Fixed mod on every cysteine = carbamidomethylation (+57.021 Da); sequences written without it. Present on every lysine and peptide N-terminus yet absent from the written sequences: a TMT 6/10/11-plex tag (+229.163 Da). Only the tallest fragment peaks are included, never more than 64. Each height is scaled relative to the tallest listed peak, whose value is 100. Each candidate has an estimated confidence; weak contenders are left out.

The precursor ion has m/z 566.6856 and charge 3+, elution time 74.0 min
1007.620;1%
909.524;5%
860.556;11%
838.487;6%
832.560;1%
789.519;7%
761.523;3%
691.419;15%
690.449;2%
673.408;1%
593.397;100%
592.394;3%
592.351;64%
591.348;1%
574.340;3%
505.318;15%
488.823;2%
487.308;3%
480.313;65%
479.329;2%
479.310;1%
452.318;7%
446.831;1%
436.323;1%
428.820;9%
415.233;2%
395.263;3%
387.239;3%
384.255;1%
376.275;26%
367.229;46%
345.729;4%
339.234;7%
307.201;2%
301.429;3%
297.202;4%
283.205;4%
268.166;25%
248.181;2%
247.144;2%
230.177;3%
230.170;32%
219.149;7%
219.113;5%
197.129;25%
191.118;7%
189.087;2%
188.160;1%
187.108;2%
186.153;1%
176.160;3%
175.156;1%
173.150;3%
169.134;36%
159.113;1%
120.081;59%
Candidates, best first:
- HLIPVAFVSEK - very high, 99%
Elemental formula: C75[13C]8H134N16[15N]2O19 | Calculated monoisotopic mass: 1697.0282 Da | Share of listed intensity explained: 92% | Bonds covered: 10 of 10 | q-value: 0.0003 | Protein: Adherens junction-associated protein 1 (Ajap1, A2ALI5) | Position in protein: 396-406 | Observed mass: 1697.035 Da
Marked peaks: 120.081 = immonium F; 159.113 = internal VS-CO; 169.134 = internal PV-CO; 187.108 = internal VS; 191.118 = internal AF-CO; 197.129 = internal PV; 219.113 = internal AF; 219.149 = internal FV-CO; 230.170 = tag ion; 247.144 = internal FV; 268.166 = internal PVA; 297.202 = b3 2+; 339.234 = a1; 345.729 = b4 2+; 367.229 = b1; 376.275 = y1; 395.263 = b5 2+; 415.233 = internal PVAF; 452.318 = a2; 480.313 = b2; 487.308 = y2-H2O; 505.318 = y2; 574.340 = y3-H2O; 592.351 = y3; 593.397 = b3; 673.408 = y4-H2O; 690.449 = b4; 691.419 = y4; 761.523 = a5; 789.519 = b5; 832.560 = a6; 838.487 = y5; 860.556 = b6; 909.524 = y6; 1007.620 = b7

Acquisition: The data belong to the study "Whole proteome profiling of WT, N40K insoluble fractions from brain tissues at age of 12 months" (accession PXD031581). Derived from Mus musculus. Sample details: run type: fraction series; material: hippocampus; time: 12 months of age; extract: RIPA-insoluble fraction (8 M urea, 2% SDS); tmt mix: wild type and N40K transgenic; fraction: 32. Digestion protease: trypsin. The spectra come from Q Exactive HF, and fragmentation was by HCD.